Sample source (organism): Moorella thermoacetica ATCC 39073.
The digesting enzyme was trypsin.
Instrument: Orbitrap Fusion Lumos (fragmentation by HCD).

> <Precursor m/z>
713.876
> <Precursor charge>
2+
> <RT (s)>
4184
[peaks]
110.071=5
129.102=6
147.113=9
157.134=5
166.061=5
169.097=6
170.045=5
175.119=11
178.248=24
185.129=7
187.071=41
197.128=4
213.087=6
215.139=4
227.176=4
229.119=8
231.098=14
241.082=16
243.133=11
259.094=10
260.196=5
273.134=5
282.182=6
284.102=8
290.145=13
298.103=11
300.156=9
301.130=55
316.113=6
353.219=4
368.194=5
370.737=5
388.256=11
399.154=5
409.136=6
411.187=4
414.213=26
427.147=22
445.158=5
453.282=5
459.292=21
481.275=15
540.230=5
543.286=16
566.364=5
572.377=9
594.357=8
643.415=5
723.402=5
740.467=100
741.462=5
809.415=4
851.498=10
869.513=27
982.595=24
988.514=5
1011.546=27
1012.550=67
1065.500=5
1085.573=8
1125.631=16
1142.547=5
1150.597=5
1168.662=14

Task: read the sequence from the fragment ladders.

Given a precursor m/z of 713.876 and a charge of 2+, the neutral mass equals 1425.737 Da.

y ladder from the C-terminus, baseline water + proton = 19.018:
y1 147.113: +128.095 = K
y2 260.196: +113.083 = L/I
y? 388.256: +128.060 = maybe Q, or A + G; order not shown
y? 459.292: +71.036 = A
y? 572.377: +113.085 = L/I
y? 643.415: +71.038 = A
y? 740.467: +97.052 = P
y? 869.513: +129.046 = E
y? 982.595: +113.082 = L/I
y? 1168.662: +186.067 = maybe W, or A + D, or E + G; order not shown
Step from the final y ion to the whole peptide (MH+): 258.08 = perhaps E + E

Here is the b series, read from the N-terminus and starting from a proton (1.007):
b2 259.094: +258.087 = perhaps E + E
b3 316.113: +57.019 = G
b4 445.158: +129.045 = E

So far the sequence reads [258.087 Da]GELEPALA[128.060 Da]LK, with masses in place of the unread parts. Read L as L or I.

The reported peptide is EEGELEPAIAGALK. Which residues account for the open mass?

The gap of 258.087 is EE, calculated 258.085.
The gap of 128.060 is GA, calculated 128.059.
The peptide's calculated mass is 1425.735 Da.

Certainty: secure
Identified fragments: 129.102 = y1-H2O, 147.113 = y1, 231.098 = a2, 241.082 = b2-H2O, 259.094 = b2, 260.196 = y2, 282.182 = int. PAI, 298.103 = b3-H2O, 300.156 = int. GEL, 316.113 = b3, 353.219 = int. PAIA, 370.737 = y8^2+, 388.256 = y4, 427.147 = b4-H2O, 445.158 = b4, 459.292 = y5, 481.275 = int. PAIAGA, 540.230 = b5-H2O, 572.377 = y6, 643.415 = y7, 740.467 = y8, 851.498 = y9-H2O, 869.513 = y9, 982.595 = y10, 1168.662 = y12